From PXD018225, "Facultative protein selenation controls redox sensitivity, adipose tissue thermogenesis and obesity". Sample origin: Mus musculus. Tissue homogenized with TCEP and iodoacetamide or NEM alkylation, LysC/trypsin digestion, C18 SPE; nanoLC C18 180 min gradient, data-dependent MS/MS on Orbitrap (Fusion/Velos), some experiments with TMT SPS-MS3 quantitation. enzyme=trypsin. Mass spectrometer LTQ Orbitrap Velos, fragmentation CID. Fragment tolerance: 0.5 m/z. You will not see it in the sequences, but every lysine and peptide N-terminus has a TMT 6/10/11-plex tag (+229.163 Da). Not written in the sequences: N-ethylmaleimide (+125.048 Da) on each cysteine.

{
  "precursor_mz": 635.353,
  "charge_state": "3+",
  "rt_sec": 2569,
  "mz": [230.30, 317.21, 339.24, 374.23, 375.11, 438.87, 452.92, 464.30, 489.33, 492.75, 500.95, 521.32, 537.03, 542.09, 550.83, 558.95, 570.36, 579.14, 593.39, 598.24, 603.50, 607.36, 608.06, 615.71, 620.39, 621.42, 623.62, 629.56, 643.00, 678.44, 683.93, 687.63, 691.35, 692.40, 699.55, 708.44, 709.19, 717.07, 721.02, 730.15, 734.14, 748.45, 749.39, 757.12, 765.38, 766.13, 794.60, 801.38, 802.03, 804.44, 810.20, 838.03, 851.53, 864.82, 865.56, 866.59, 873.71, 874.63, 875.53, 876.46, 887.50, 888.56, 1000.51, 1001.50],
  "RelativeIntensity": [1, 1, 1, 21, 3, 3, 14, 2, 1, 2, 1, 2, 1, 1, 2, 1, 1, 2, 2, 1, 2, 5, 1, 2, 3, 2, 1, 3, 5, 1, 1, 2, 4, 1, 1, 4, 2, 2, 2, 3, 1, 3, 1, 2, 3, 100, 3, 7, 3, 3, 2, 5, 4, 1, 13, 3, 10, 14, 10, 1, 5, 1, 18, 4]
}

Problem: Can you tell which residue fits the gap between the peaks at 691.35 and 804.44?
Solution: They sit 113.09 apart, and that matches leucine or isoleucine (L/I) (residue mass 113.08).

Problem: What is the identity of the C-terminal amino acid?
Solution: Arginine (R)

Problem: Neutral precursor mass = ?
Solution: The value is 1903.037 Da, the product of (m/z − 1.00728) and 3.

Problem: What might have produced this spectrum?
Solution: SFGNLRPVLAMDAQR
Assignment confidence: 99%
Competing matches: none

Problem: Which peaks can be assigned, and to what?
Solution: y3 at 374.23, y3+i at 375.11, b6(2+) at 452.92, y5 at 620.39, b10(2+) at 643.00, y6 at 691.35, y6+i at 692.40, b11(2+) at 708.44, b5 at 748.45, b5+i at 749.39, b12-H2O(2+) at 757.12, b12(2+) at 766.13, y14(2+) at 794.60, b13(2+) at 801.38, y7 at 804.44, b14(2+) at 865.56, b6-NH3 at 887.50, b6-NH3+i at 888.56, y9 at 1000.51

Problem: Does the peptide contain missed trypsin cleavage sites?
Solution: Missed cleavages: none.

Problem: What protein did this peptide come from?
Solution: Integrin alpha-M (Itgam, P05555), residues 744 to 758; it is shared, with other genes numbering 7.

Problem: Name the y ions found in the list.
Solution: y3, y5, y6, y7, y9 and y14.